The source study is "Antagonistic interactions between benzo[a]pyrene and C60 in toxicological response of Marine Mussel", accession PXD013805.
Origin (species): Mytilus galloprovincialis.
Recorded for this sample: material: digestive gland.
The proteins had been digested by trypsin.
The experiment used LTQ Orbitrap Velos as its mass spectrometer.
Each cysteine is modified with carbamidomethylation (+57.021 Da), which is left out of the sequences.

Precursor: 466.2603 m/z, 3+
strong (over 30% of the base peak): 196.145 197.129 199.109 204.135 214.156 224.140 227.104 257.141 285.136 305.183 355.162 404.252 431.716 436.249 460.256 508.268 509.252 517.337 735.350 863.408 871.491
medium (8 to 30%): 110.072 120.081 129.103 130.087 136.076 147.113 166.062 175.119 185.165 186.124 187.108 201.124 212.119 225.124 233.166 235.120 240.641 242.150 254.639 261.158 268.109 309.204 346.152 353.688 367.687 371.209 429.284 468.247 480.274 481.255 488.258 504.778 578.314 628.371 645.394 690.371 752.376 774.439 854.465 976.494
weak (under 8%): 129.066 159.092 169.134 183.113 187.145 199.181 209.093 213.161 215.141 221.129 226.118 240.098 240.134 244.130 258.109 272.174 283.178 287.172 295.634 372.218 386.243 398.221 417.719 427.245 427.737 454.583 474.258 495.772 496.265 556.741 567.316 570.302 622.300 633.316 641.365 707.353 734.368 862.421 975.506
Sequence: QLFHPEQLVTGK
Confidence in the match: 0.99
Modifications: none
Mass error: +5.7 ppm
Cleavages seen: 10 of 11
Measured neutral mass: 1395.759 Da
What each peak is:
110.072 → immonium H
120.081 → immonium F
129.103 → y1-H2O
130.087 → y1-NH3
147.113 → y1
183.113 → VT-H2O internal
185.165 → LV-CO internal
186.124 → y2-H2O
187.108 → y2-NH3
199.109 → PE-CO internal
201.124 → VT internal
204.135 → y2
209.093 → PE-H2O internal
213.161 → LV internal
214.156 → a2
224.140 → b2-H2O
225.124 → b2-NH3
227.104 → PE internal
235.120 → HP internal
240.098 → EQ-H2O internal
242.150 → b2
254.639 → b4-H2O^2
257.141 → FH-CO internal
258.109 → EQ internal
285.136 → FH internal
287.172 → y3-H2O
305.183 → y3
355.162 → PEQ internal
367.687 → b6-H2O^2
371.209 → b3-H2O
386.243 → y4-H2O
398.221 → LFH internal
404.252 → y4
427.245 → y8-H2O^2
427.737 → y8-NH3^2
431.716 → b7-H2O^2
436.249 → y8^2
460.256 → p-H2O^3
468.247 → PEQL internal
488.258 → b8-H2O^2
495.772 → y9-H2O^2
496.265 → y9-NH3^2
504.778 → y9^2
508.268 → b4-H2O
509.252 → b4-NH3
517.337 → y5
567.316 → PEQLV internal
578.314 → y10^2
628.371 → y6-NH3
645.394 → y6
734.368 → b6-H2O
735.350 → b6-NH3
752.376 → b6
774.439 → y7
854.465 → y8-NH3
862.421 → b7-H2O
863.408 → b7-NH3
871.491 → y8
975.506 → b8-H2O
976.494 → b8-NH3